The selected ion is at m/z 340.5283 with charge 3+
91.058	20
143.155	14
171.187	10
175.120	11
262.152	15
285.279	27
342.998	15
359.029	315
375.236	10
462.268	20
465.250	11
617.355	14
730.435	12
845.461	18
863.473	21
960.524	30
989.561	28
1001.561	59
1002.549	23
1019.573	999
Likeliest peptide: RRSSASISR, probability 90%
Modifications: none | Mass error: -0.1 ppm | Intensity explained: 65% | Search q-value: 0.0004 | Protein: SH2 domain-containing protein 3C (SH2D3C, Q8N5H7) | Protein positions: 33-41 | Taxon: Homo sapiens | Observed mass: 1018.563 Da | Stretches of unproven order: R2-A5
Peak labels:
* 175.120 = y1
* 262.152 = y2
* 375.236 = y3
* 462.268 = y4
* 845.461 = b8
* 863.473 = y8
* 1019.573 = parent

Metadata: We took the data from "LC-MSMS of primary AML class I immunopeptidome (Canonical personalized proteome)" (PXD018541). The sample was sourced from Homo sapiens. Recorded for this sample: material: xenograft tumor from NSG mouse; clinical group: acute myeloid leukemia; extract: MHC class I peptides. The workflow contained no protease digestion step. Measured on Q Exactive HF.